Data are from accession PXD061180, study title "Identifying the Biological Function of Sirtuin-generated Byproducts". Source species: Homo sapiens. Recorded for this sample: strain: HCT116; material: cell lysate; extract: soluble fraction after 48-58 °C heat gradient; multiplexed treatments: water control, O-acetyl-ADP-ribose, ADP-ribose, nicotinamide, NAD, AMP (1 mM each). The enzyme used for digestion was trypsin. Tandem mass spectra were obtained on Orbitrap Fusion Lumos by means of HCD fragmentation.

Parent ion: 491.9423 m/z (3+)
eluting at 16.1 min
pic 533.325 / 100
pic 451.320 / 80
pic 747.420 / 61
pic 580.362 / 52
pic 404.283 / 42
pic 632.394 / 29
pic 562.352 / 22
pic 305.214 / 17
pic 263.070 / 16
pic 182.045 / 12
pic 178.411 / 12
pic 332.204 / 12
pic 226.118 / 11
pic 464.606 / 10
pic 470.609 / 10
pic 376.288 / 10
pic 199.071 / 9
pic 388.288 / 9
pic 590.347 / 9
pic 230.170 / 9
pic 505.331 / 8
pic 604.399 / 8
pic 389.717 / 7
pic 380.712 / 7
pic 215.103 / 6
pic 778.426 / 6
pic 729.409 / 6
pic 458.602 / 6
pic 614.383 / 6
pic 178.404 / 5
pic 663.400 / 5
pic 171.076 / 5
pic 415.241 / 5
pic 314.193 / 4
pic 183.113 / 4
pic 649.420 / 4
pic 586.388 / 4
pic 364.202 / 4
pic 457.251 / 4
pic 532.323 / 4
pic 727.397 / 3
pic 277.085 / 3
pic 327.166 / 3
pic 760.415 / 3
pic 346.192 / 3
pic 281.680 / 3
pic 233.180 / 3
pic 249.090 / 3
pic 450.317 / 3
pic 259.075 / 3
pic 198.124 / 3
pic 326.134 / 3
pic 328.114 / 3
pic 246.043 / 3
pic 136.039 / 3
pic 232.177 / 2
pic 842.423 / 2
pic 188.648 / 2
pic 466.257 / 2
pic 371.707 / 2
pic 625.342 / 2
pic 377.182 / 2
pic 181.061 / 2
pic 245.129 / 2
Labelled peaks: 451.32 = y1 +K(tmtpro) | 580.36 = y2 +E | 727.40 = y3 +M(ox) | 364.20 = y3^2+ | 842.42 = y4 +D | 404.28 = b1 +(tmtpro)-V | 533.33 = b2 +E | 632.39 = b3 +V | 747.42 = b4 +D | 562.35 = y2-H2O | 281.68 = y2-H2O^2+ | 663.40 = y3-CH4SO | 332.20 = y3-CH4SO^2+ | 778.43 = y4-CH4SO | 614.38 = b3-H2O | 729.41 = b4-H2O | 376.29 = a1 | 505.33 = a2 | 604.40 = a3 | 470.61 = prec-CH4SO^3+ | 215.10 = int. VD | 249.09 = int. M(ox)E-CO | 259.08 = int. M(ox)E-H2O | 263.07 = int. DM(ox) | 277.09 = int. M(ox)E | 305.21 = cleaved tag
Proposed peptides:
* (tmtpro)-VEVDM(ox)EK(tmtpro) (confidence 99%)
Formula: C51[13C]14H110N10[15N]4O21S
Mass error: +0.6 ppm
Explained intensity: 74%
Bond coverage: 6 of 6
Observed mass: 1472.805 Da
Order not fixed by the main ion series: none